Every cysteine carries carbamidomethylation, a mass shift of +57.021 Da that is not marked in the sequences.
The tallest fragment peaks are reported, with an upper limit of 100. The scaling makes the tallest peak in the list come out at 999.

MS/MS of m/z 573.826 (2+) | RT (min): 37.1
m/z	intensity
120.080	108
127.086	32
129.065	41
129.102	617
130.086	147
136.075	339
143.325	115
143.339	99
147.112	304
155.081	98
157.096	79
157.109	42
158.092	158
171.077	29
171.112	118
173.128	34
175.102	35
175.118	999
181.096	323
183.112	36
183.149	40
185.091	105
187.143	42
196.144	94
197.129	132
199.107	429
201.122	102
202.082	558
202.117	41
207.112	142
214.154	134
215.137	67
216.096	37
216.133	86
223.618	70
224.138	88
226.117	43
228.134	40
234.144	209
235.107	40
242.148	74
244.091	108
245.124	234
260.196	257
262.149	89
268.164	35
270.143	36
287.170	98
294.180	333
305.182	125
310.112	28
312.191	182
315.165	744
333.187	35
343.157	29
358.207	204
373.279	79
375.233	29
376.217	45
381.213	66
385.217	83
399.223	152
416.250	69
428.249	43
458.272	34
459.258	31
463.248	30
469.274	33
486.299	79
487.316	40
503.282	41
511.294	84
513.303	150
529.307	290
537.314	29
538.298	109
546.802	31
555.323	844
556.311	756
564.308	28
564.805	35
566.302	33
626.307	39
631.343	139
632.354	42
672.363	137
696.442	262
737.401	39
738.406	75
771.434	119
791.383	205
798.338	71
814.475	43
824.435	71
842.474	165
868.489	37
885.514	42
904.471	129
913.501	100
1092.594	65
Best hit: RLDLSSVAASK
Est. probability: 90%
PTMs: none; Elemental formula: C48H87N15O17; Calculated mass: 1145.6404 Da; Bond coverage: 6 of 10; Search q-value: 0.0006; From protein: Tonsoku-like protein (Tonsl, Q6NZL6); Protein positions: 1209-1219; Taxon: Mus musculus; Measured neutral mass: 1145.637 Da; Order not shown by the fragments: R1-D3, L4-S6
Explained peaks: {"y1-H2O": 129.102, "y1-NH3": 130.086, "y1": 147.112, "y2-H2O": 216.133, "y2": 234.144, "y3-H2O": 287.170, "y3": 305.182, "y4-H2O": 358.207, "y4": 376.217, "b3": 385.217, "y7-H2O": 631.343, "b6": 672.363, "b7": 771.434, "a8": 814.475, "b8": 842.474, "a9": 885.514, "b9": 913.501}

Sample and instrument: Source organism: Mus musculus. Sample details: material: male germ cells; fraction: fraction 4. For digestion, trypsin was used. Mass spectrometer: Q Exactive HF. Fragmentation method: HCD.